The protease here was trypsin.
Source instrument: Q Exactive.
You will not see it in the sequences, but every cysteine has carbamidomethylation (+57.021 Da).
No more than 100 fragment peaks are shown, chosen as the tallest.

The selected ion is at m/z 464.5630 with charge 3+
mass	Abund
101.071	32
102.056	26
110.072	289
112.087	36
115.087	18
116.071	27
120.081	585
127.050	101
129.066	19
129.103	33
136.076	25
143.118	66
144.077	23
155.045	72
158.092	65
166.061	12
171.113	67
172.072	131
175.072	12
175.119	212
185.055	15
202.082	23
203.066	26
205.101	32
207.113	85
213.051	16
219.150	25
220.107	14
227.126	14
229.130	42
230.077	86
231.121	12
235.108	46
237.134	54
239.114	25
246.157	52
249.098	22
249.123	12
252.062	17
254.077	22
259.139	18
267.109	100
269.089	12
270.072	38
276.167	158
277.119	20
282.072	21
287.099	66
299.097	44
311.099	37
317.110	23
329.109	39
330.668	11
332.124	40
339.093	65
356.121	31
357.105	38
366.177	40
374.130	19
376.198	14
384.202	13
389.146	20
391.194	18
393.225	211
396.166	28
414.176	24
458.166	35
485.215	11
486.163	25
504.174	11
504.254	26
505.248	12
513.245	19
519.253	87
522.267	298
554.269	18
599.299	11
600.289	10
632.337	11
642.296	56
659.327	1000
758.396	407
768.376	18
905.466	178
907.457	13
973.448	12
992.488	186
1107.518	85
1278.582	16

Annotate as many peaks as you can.
y1 (175.119); y2 (246.157); y3 (393.225); y4 (522.267); y5 (659.327); y6 (758.396); y7 (905.466); y8 (992.488); y9 (1107.518); y9++ (554.269); y11 (1278.582); b2 (171.113); y1-NH3 (158.092); y2-NH3 (229.130); y3-NH3 (376.198); y4-H2O (504.254); y5-NH3 (642.296); a2 (143.118); int. GN-CO (144.077); int. GN (172.072); int. DS-CO (175.072); int. DS-H2O (185.055); int. ND-CO (202.082); int. DS (203.066); int. SF-CO (207.113); int. ND (230.077); int. SF (235.108); int. VH (237.134); int. HE-CO (239.114); int. HE-H2O (249.098); int. EF-CO (249.123); int. HE (267.109); int. EF (277.119); int. GND (287.099); int. NDS-H2O (299.097); int. NDS (317.110); int. VHE (366.177); int. GNDS (374.130); int. FVH (384.202); int. HEF-H2O (396.166); int. HEF (414.176); int. HEFA (485.215); int. FVHE (513.245); imm E (102.056); imm H (110.072); imm R-NH3 (112.087); imm F (120.081)

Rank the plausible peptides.
IGNDSFVHEFAR
Certainty: confident, 99%

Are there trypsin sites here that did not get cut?
There are none.

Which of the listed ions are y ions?
y1, y2, y3, y4, y5, y6, y7, y8, y9 and y11.